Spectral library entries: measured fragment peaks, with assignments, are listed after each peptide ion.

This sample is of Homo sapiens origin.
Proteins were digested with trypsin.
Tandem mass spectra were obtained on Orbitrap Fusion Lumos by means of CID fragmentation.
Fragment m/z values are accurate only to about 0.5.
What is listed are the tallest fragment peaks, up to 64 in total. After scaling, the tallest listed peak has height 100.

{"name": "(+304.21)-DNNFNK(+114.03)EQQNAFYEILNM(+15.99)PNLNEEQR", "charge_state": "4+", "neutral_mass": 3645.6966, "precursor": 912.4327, "ions": [[500.13,23],[500.53,16],[576.13,44,"b6++"],[576.60,43],[630.73,25],[632.60,12],[640.60,12],[675.13,15,"y5+"],[720.13,23],[758.80,24],[769.27,12],[780.27,14],[788.13,14],[852.53,14],[853.27,13],[853.40,13],[861.13,23],[861.33,29],[861.67,37],[861.80,38,"b11++"],[867.27,15],[868.47,12],[872.20,14],[877.20,14],[877.40,16],[877.67,23],[877.87,21],[878.13,27],[878.33,17],[883.53,36],[883.93,37],[884.07,36],[884.47,12],[887.87,14],[935.27,12],[935.67,15],[981.20,13],[981.40,16],[982.33,12],[999.27,100,"y16++ or y8+"],[1000.27,61],[1001.27,18],[1072.73,12],[1073.27,14],[1081.27,23,"b14++"],[1112.40,12],[1120.33,17,"y18++"],[1120.80,16],[1137.80,17,"b15++"],[1146.33,15,"y9+"],[1184.33,17,"y19++"],[1240.33,19],[1248.73,19,"y20++"],[1248.93,18],[1260.27,21],[1260.47,15,"y10+"],[1261.27,19],[1280.40,16],[1316.40,16],[1324.47,18],[1324.93,36,"b18++"],[1325.20,13],[1325.40,29],[1325.87,16]]}
Assignment confidence: 0.90